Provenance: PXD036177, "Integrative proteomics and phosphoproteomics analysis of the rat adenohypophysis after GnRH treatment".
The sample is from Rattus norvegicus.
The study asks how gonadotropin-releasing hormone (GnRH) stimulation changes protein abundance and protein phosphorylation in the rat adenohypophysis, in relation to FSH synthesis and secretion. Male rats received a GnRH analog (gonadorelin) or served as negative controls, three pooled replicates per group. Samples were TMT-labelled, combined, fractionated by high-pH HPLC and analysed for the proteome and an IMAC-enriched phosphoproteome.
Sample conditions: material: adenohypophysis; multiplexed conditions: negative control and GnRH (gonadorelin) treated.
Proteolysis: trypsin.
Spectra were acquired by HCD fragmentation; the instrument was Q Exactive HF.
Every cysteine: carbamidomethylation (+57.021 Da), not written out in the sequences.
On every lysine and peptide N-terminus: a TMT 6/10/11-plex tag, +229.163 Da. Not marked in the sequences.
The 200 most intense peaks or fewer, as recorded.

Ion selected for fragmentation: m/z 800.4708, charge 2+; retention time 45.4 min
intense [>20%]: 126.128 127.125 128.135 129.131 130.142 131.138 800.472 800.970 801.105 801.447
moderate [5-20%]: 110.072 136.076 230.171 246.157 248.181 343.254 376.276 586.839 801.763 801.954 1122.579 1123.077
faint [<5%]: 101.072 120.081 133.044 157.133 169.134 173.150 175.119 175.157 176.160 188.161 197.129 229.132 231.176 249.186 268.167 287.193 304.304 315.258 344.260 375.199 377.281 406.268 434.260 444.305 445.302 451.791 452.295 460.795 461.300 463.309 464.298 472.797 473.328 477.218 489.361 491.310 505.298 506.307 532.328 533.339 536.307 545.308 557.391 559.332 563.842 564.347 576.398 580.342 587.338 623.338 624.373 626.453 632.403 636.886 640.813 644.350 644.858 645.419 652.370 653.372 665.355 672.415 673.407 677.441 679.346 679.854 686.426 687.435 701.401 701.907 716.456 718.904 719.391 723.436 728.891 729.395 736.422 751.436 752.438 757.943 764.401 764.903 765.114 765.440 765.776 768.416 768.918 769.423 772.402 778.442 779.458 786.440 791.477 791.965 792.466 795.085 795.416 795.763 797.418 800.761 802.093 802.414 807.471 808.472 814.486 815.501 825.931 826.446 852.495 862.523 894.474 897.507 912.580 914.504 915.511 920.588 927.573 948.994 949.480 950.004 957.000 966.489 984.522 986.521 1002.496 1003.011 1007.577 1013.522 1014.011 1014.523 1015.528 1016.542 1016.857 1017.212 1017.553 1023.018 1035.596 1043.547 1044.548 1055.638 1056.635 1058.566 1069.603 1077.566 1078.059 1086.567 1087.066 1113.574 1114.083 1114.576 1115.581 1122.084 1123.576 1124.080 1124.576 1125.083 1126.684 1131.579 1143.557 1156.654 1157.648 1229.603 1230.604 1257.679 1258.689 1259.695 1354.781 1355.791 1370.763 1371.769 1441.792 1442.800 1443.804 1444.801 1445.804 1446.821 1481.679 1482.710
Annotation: 101.072 is Q immonium | 126.128 is tag reporter | 127.125 is tag reporter | 128.135 is tag reporter | 129.131 is tag reporter | 130.142 is tag reporter | 131.138 is tag reporter | 175.119 is y1 | 229.132 is y2-NH3 | 230.171 is whole tag | 231.176 is whole tag iso1 | 246.157 is y2 | 315.258 is a1 | 343.254 is b1 | 344.260 is b1 iso1 | 375.199 is y3 | 444.305 is b2 | 545.308 is y5 | 557.391 is b3 | 686.426 is b4 | 687.435 is b4 iso1 | 786.440 is y7 | 791.477 is precursor-H2O^2 | 791.965 is precursor-NH3^2 | 792.466 is precursor-NH3^2 iso1 | 800.472 is precursor^2 | 800.970 is precursor^2 iso1 | 814.486 is b5 | 914.504 is y8 | 915.511 is y8 iso1 | 927.573 is b6 | 1043.547 is y9 | 1044.548 is y9 iso1 | 1055.638 is b7 | 1056.635 is b7 iso1 | 1126.684 is b8 | 1156.654 is y10 | 1157.648 is y10 iso1 | 1257.679 is y11 | 1258.689 is y11 iso1 | 1259.695 is y11 iso2 | 1354.781 is b10 | 1355.791 is b10 iso1
Candidate sequences:
  LTLEQLQAVEAR 0.99
Mods: only the fixed ones; Elemental formula: C67[13C]4H123N18[15N]O22; Monoisotopic mass: 1598.9195 Da; Precursor error: +4.7 ppm; Backbone bonds with an ion: 11 of 11; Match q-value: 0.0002; Neutral mass: 1598.927 Da